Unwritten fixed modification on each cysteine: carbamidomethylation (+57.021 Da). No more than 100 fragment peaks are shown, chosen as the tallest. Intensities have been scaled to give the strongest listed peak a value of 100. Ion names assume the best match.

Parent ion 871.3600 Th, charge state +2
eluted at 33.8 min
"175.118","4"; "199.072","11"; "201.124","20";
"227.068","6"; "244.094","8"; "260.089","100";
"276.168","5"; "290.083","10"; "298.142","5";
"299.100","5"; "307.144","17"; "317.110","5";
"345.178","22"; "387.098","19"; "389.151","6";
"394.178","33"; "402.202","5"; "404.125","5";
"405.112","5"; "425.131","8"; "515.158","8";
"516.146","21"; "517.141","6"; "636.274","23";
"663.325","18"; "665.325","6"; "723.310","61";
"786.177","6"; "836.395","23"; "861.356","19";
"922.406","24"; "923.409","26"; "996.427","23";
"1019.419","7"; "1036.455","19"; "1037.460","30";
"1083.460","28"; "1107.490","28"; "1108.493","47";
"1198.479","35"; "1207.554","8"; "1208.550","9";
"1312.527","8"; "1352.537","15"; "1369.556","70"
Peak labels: 307.144: y2 +CK; 394.178: y3 +S; 636.274: y5 +NQ; 723.310: y6 +S; 836.395: y7 +L; 996.427: y8 +C; 1083.460: y9 +S; 1198.479: y10 +D; 1312.527: y11 +N; 1369.556: y12 +G; 260.089: b3 +SGD; 1019.419: b10; 1352.537: y12-NH3; 201.124: LS internal; 299.100: NDS-H2O internal; 317.110: NDS internal
Top candidate: SGDIGNDSCLSNQSCK [99%]
Mods: only the fixed ones | Molecular formula: C65H108N22O30S2 | Precursor mass error: +0.7 ppm | Bonds covered: 11 of 15 | Protein match: DUF7640 domain-containing protein (THAPSDRAFT_8219, B8C8R2) | Neutral mass: 1740.705 Da | Stretches of unproven order: S1-D3, N12-Q13, C15-K16

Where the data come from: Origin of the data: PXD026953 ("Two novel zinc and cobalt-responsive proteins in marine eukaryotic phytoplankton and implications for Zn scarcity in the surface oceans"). The study asks how marine diatoms respond at the proteome level to scarce zinc and cobalt, and identifies two Zn/Co responsive proteins (ZCRP-A and ZCRP-B). In this dataset, Thalassiosira pseudonana cultures grown with added zinc (no cobalt) or with a range of added cobalt (no zinc) were analysed by label-free global proteomics. Experimental condition: organism: Thalassiosira pseudonana; strain: CCMP1335; material: whole cells; treatment: cobalt added (no zinc); time: log phase; medium: EDTA-buffered trace metal seawater medium. Peptides were generated by digestion with trypsin. The instrument in this experiment was Q Exactive.